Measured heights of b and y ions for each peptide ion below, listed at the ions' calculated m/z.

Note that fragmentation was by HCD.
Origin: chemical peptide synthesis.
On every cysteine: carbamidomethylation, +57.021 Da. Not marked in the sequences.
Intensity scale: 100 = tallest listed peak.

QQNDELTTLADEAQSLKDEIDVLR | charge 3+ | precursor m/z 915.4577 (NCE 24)
  productMz:175.119; abundance:3; annotation:y1
  productMz:257.124; abundance:20; annotation:b2
  productMz:387.271; abundance:9; annotation:y3
  productMz:494.277; abundance:3; annotation:y8^2+
  productMz:594.335; abundance:6; annotation:y10^2+
  productMz:615.237; abundance:3; annotation:b5
  productMz:693.883; abundance:6; annotation:y12^2+
  productMz:758.404; abundance:9; annotation:y13^2+
  productMz:815.918; abundance:20; annotation:y14^2+
  productMz:851.436; abundance:57; annotation:y15^2+
  productMz:859.452; abundance:6; annotation:y7
  productMz:907.978; abundance:37; annotation:y16^2+
  productMz:958.502; abundance:57; annotation:y17^2+
  productMz:987.547; abundance:3; annotation:y8
  productMz:1009.026; abundance:100; annotation:y18^2+
  productMz:1065.568; abundance:49; annotation:y19^2+
  productMz:1130.089; abundance:17; annotation:y20^2+
  productMz:1187.603; abundance:11; annotation:y21^2+
  productMz:1244.624; abundance:29; annotation:y22^2+

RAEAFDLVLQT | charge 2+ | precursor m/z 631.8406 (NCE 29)
  productMz:120.066; abundance:4; annotation:y1
  productMz:248.124; abundance:27; annotation:y2
  productMz:345.664; abundance:3; annotation:b6^2+
  productMz:357.188; abundance:2; annotation:b3
  productMz:361.208; abundance:10; annotation:y3
  productMz:402.206; abundance:14; annotation:b7^2+
  productMz:428.225; abundance:2; annotation:b4
  productMz:451.740; abundance:16; annotation:b8^2+
  productMz:508.282; abundance:3; annotation:b9^2+
  productMz:575.294; abundance:2; annotation:b5
  productMz:690.321; abundance:30; annotation:b6
  productMz:803.405; abundance:52; annotation:b7
  productMz:902.473; abundance:100; annotation:b8
  productMz:1015.557; abundance:49; annotation:b9
  productMz:1143.616; abundance:2; annotation:b10

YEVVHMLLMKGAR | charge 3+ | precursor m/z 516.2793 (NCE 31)
  productMz:175.119; abundance:8; annotation:y1
  productMz:216.140; abundance:3; annotation:y4^2+
  productMz:246.156; abundance:1; annotation:y2
  productMz:281.660; abundance:5; annotation:y5^2+
  productMz:293.113; abundance:63; annotation:b2
  productMz:303.178; abundance:22; annotation:y3
  productMz:314.658; abundance:2; annotation:b5^2+
  productMz:338.202; abundance:5; annotation:y6^2+
  productMz:380.178; abundance:2; annotation:b6^2+
  productMz:392.182; abundance:13; annotation:b3
  productMz:394.744; abundance:3; annotation:y7^2+
  productMz:431.272; abundance:21; annotation:y4
  productMz:460.264; abundance:10; annotation:y8^2+
  productMz:528.794; abundance:100; annotation:y9^2+
  productMz:562.313; abundance:25; annotation:y5
  productMz:578.328; abundance:43; annotation:y10^2+
  productMz:627.862; abundance:67; annotation:y11^2+
  productMz:675.397; abundance:20; annotation:y6
  productMz:692.384; abundance:35; annotation:y12^2+
  productMz:759.349; abundance:3; annotation:b6
  productMz:788.481; abundance:24; annotation:y7
  productMz:872.433; abundance:5; annotation:b7
  productMz:919.522; abundance:23; annotation:y8
  productMz:985.518; abundance:3; annotation:b8
  productMz:1056.580; abundance:5; annotation:y9

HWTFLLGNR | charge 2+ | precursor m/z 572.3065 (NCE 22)
  productMz:175.119; abundance:4; annotation:y1
  productMz:324.146; abundance:71; annotation:b2
  productMz:346.183; abundance:9; annotation:y3
  productMz:360.214; abundance:4; annotation:y6^2+
  productMz:425.193; abundance:6; annotation:b3
  productMz:459.267; abundance:8; annotation:y4
  productMz:503.777; abundance:7; annotation:y8^2+
  productMz:685.346; abundance:5; annotation:b5
  productMz:719.420; abundance:18; annotation:y6
  productMz:798.430; abundance:8; annotation:b6
  productMz:820.468; abundance:100; annotation:y7
  productMz:1006.547; abundance:52; annotation:y8

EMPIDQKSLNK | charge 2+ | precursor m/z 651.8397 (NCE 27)
  productMz:147.113; abundance:3; annotation:y1
  productMz:261.090; abundance:6; annotation:b2
  productMz:261.156; abundance:3; annotation:y2
  productMz:461.272; abundance:3; annotation:y4
  productMz:521.798; abundance:100; annotation:y9^2+
  productMz:587.318; abundance:4; annotation:y10^2+
  productMz:589.367; abundance:2; annotation:y5
  productMz:717.425; abundance:5; annotation:y6
  productMz:832.452; abundance:12; annotation:y7
  productMz:945.536; abundance:3; annotation:y8
  productMz:1042.589; abundance:26; annotation:y9
  productMz:1156.567; abundance:2; annotation:b10

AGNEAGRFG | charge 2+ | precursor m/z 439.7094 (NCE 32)
  productMz:129.066; abundance:18; annotation:b2
  productMz:223.108; abundance:12; annotation:y2
  productMz:243.109; abundance:13; annotation:b3
  productMz:372.151; abundance:6; annotation:b4
  productMz:379.209; abundance:5; annotation:y3
  productMz:436.230; abundance:85; annotation:y4
  productMz:507.267; abundance:100; annotation:y5
  productMz:636.310; abundance:44; annotation:y6
  productMz:750.353; abundance:20; annotation:y7
  productMz:807.374; abundance:21; annotation:y8

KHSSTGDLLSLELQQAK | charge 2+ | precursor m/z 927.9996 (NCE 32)
  productMz:147.113; abundance:20; annotation:y1
  productMz:218.150; abundance:36; annotation:y2
  productMz:266.161; abundance:68; annotation:b2
  productMz:346.208; abundance:32; annotation:y3
  productMz:353.193; abundance:23; annotation:b3
  productMz:440.225; abundance:9; annotation:b4
  productMz:474.267; abundance:39; annotation:y4
  productMz:513.764; abundance:14; annotation:b10^2+
  productMz:541.273; abundance:14; annotation:b5
  productMz:570.306; abundance:11; annotation:b11^2+
  productMz:587.351; abundance:55; annotation:y5
  productMz:598.294; abundance:7; annotation:b6
  productMz:634.828; abundance:43; annotation:b12^2+
  productMz:691.370; abundance:16; annotation:b13^2+
  productMz:713.321; abundance:32; annotation:b7
  productMz:716.394; abundance:41; annotation:y6
  productMz:755.399; abundance:20; annotation:b14^2+
  productMz:819.428; abundance:11; annotation:b15^2+
  productMz:826.405; abundance:20; annotation:b8
  productMz:829.478; abundance:27; annotation:y7
  productMz:854.947; abundance:50; annotation:b16^2+
  productMz:863.952; abundance:100; annotation:y16^2+
  productMz:916.510; abundance:57; annotation:y8
  productMz:939.489; abundance:43; annotation:b9
  productMz:1026.521; abundance:16; annotation:b10
  productMz:1029.594; abundance:27; annotation:y9
  productMz:1139.605; abundance:20; annotation:b11
  productMz:1142.678; abundance:39; annotation:y10
  productMz:1257.705; abundance:9; annotation:y11
  productMz:1268.648; abundance:41; annotation:b12
  productMz:1314.726; abundance:32; annotation:y12
  productMz:1381.732; abundance:32; annotation:b13
  productMz:1415.774; abundance:23; annotation:y13
  productMz:1502.806; abundance:36; annotation:y14
  productMz:1509.791; abundance:27; annotation:b14
  productMz:1589.838; abundance:86; annotation:y15

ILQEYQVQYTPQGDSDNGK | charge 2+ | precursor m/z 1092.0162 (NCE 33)
  productMz:204.134; abundance:4; annotation:y2
  productMz:227.175; abundance:8; annotation:b2
  productMz:318.177; abundance:8; annotation:y3
  productMz:355.234; abundance:17; annotation:b3
  productMz:433.204; abundance:5; annotation:y4
  productMz:484.277; abundance:15; annotation:b4
  productMz:520.236; abundance:24; annotation:y5
  productMz:635.263; abundance:5; annotation:y6
  productMz:647.340; abundance:10; annotation:b5
  productMz:692.285; abundance:22; annotation:y7
  productMz:775.398; abundance:9; annotation:b6
  productMz:820.343; abundance:3; annotation:y8
  productMz:874.467; abundance:8; annotation:b7
  productMz:917.396; abundance:100; annotation:y9
  productMz:1002.525; abundance:2; annotation:b8
  productMz:1018.444; abundance:33; annotation:y10
  productMz:1165.589; abundance:2; annotation:b9
  productMz:1181.507; abundance:19; annotation:y11
  productMz:1309.566; abundance:11; annotation:y12
  productMz:1408.634; abundance:11; annotation:y13
  productMz:1536.693; abundance:3; annotation:y14
  productMz:1699.756; abundance:2; annotation:y15

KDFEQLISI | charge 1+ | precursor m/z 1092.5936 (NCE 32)
  productMz:219.134; abundance:4; annotation:y2
  productMz:244.129; abundance:28; annotation:b2
  productMz:391.198; abundance:19; annotation:b3
  productMz:520.240; abundance:26; annotation:b4
  productMz:573.361; abundance:3; annotation:y5
  productMz:648.299; abundance:38; annotation:b5
  productMz:761.383; abundance:100; annotation:b6
  productMz:874.467; abundance:58; annotation:b7
  productMz:961.499; abundance:12; annotation:b8

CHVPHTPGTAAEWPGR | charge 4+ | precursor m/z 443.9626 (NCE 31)
  productMz:165.100; abundance:19; annotation:y3^2+
  productMz:175.119; abundance:23; annotation:y1
  productMz:232.140; abundance:13; annotation:y2
  productMz:258.140; abundance:6; annotation:y4^2+
  productMz:298.097; abundance:19; annotation:b2
  productMz:316.142; abundance:1; annotation:b5^2+
  productMz:329.193; abundance:100; annotation:y3
  productMz:366.666; abundance:6; annotation:b6^2+
  productMz:397.165; abundance:21; annotation:b3
  productMz:494.218; abundance:12; annotation:b4
  productMz:515.273; abundance:28; annotation:y4
  productMz:529.745; abundance:28; annotation:b10^2+
  productMz:565.264; abundance:20; annotation:b11^2+
  productMz:629.785; abundance:8; annotation:b12^2+
  productMz:631.277; abundance:2; annotation:b5
  productMz:644.315; abundance:11; annotation:y5
  productMz:715.352; abundance:5; annotation:y6
  productMz:732.325; abundance:11; annotation:b6
  productMz:1129.521; abundance:2; annotation:b11

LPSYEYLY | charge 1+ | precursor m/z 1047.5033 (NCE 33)
  productMz:182.081; abundance:14; annotation:y1
  productMz:211.144; abundance:39; annotation:b2
  productMz:295.165; abundance:15; annotation:y2
  productMz:298.176; abundance:52; annotation:b3
  productMz:461.239; abundance:37; annotation:b4
  productMz:590.282; abundance:100; annotation:b5
  productMz:753.345; abundance:93; annotation:b6
  productMz:866.429; abundance:22; annotation:b7
  productMz:934.419; abundance:11; annotation:y7

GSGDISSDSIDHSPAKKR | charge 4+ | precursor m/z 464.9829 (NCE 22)
  productMz:145.061; abundance:22; annotation:b2
  productMz:175.119; abundance:1; annotation:y1
  productMz:275.168; abundance:1; annotation:y7^3+
  productMz:317.109; abundance:7; annotation:b4
  productMz:380.216; abundance:4; annotation:y10^3+
  productMz:412.248; abundance:4; annotation:y7^2+
  productMz:418.558; abundance:3; annotation:y11^3+
  productMz:430.193; abundance:6; annotation:b5
  productMz:447.569; abundance:8; annotation:y12^3+
  productMz:469.762; abundance:8; annotation:y8^2+
  productMz:476.579; abundance:54; annotation:y13^3+
  productMz:514.274; abundance:34; annotation:y14^3+
  productMz:526.304; abundance:5; annotation:y9^2+
  productMz:552.616; abundance:15; annotation:y15^3+
  productMz:569.820; abundance:11; annotation:y10^2+
  productMz:571.624; abundance:100; annotation:y16^3+
  productMz:627.333; abundance:12; annotation:y11^2+
  productMz:670.849; abundance:20; annotation:y12^2+
  productMz:714.365; abundance:53; annotation:y13^2+
  productMz:770.908; abundance:6; annotation:y14^2+

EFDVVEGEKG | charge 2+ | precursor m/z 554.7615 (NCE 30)
  productMz:204.134; abundance:26; annotation:y2
  productMz:277.118; abundance:7; annotation:b2
  productMz:333.177; abundance:5; annotation:y3
  productMz:390.198; abundance:37; annotation:y4
  productMz:392.145; abundance:10; annotation:b3
  productMz:491.214; abundance:4; annotation:b4
  productMz:519.241; abundance:57; annotation:y5
  productMz:618.309; abundance:100; annotation:y6
  productMz:717.378; abundance:21; annotation:y7
  productMz:832.405; abundance:54; annotation:y8
  productMz:979.473; abundance:4; annotation:y9

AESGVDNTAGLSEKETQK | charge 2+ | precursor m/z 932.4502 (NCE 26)
  productMz:147.113; abundance:5; annotation:y1
  productMz:201.087; abundance:9; annotation:b2
  productMz:275.171; abundance:7; annotation:y2
  productMz:288.119; abundance:4; annotation:b3
  productMz:345.140; abundance:7; annotation:b4
  productMz:376.219; abundance:16; annotation:y3
  productMz:444.209; abundance:11; annotation:b5
  productMz:505.262; abundance:11; annotation:y4
  productMz:559.236; abundance:14; annotation:b6
  productMz:596.314; abundance:2; annotation:y11^2+
  productMz:633.357; abundance:11; annotation:y5
  productMz:653.336; abundance:17; annotation:y12^2+
  productMz:673.279; abundance:4; annotation:b7
  productMz:710.849; abundance:21; annotation:y13^2+
  productMz:760.384; abundance:12; annotation:y14^2+
  productMz:762.399; abundance:9; annotation:y6
  productMz:774.326; abundance:10; annotation:b8
  productMz:788.894; abundance:26; annotation:y15^2+
  productMz:832.410; abundance:100; annotation:y16^2+
  productMz:845.364; abundance:6; annotation:b9
  productMz:849.431; abundance:37; annotation:y7
  productMz:859.397; abundance:7; annotation:b17^2+
  productMz:896.932; abundance:9; annotation:y17^2+
  productMz:902.385; abundance:4; annotation:b10
  productMz:962.515; abundance:11; annotation:y8
  productMz:1015.469; abundance:7; annotation:b11
  productMz:1019.537; abundance:49; annotation:y9
  productMz:1090.574; abundance:39; annotation:y10
  productMz:1102.501; abundance:2; annotation:b12
  productMz:1191.622; abundance:21; annotation:y11
  productMz:1231.544; abundance:2; annotation:b13
  productMz:1305.664; abundance:31; annotation:y12
  productMz:1359.639; abundance:2; annotation:b14
  productMz:1420.691; abundance:41; annotation:y13
  productMz:1488.681; abundance:10; annotation:b15
  productMz:1519.760; abundance:2; annotation:y14
  productMz:1576.781; abundance:3; annotation:y15
  productMz:1589.729; abundance:8; annotation:b16
  productMz:1663.813; abundance:5; annotation:y16
  productMz:1717.787; abundance:5; annotation:b17